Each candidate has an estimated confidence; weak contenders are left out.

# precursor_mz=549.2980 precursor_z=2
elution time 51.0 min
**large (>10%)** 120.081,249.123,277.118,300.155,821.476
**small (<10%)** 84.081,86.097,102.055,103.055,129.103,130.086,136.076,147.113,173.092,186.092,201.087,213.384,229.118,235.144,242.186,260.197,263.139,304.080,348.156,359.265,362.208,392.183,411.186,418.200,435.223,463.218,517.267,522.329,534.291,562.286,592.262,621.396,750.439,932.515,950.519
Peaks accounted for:
m/z 147.113: y1 +K
m/z 260.197: y2 +L
m/z 359.265: y3 +V
m/z 522.329: y4 +Y
m/z 621.396: y5 +V
m/z 750.439: y6 +E
m/z 821.476: y7 +A
m/z 950.519: y8 +E
m/z 277.118: b2 +FE
m/z 348.156: b3 +A
m/z 129.103: y1-H2O
m/z 130.086: y1-NH3
m/z 242.186: y2-H2O
m/z 932.515: y8-H2O
m/z 249.123: a2
m/z 173.092: internal-EA-CO
m/z 201.087: internal-EA
m/z 229.118: internal-EV
m/z 235.144: internal-VY-CO
m/z 263.139: internal-VY
m/z 300.155: internal-AEV
m/z 362.208: internal-VYV
m/z 392.183: internal-EVY
m/z 463.218: internal-AEVY
m/z 84.081: K-NH3 immonium
m/z 86.097: L/I immonium
m/z 102.055: E immonium
m/z 120.081: F immonium
m/z 136.076: Y immonium
Possible sequences:
#1 FEAEVYVLK [secure, 99%]
Theoretical neutral mass: 1096.5805 Da; Matched intensity: 91%; Bond coverage: 8 of 8; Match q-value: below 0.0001; Source protein: Elongation factor Tu (tuf, A0A1H4J9K4); Position in protein: 306-314; Measured neutral mass: 1096.581 Da; Residues the ladder does not order: none

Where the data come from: The material is from Maribacter sp. MAR_2009_72. Sample details: strain: MAR_2009_72 (DSM 29384); material: cells; medium: HaHa_100V with 0.3 g/L casamino acids; treatment: galactose; dose: 2 g/L; time: harvest at OD600 0.25. Cleaved with trypsin. Setup: Q Exactive HF, HCD.